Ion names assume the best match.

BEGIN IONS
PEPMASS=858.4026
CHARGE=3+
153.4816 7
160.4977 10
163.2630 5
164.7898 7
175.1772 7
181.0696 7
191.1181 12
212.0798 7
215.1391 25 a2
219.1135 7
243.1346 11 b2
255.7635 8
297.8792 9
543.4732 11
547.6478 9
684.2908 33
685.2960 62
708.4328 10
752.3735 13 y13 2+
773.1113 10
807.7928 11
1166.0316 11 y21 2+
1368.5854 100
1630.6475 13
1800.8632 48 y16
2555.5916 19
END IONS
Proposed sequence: IESDAQEPAEPEDDLDIM[+15.9949]LGNKK - possible

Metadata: The analysed material came from Mus musculus. Conditions of this sample: material: RNA pull-down eluate from differentiated neuronal cell lysate; extract: desthiobiotinylated RNA affinity purification. Digestion was done with trypsin. Instrument: Q Exactive HF. Multiply charged fragments may be listed at their singly charged m/z, since the data were charge-deconvoluted.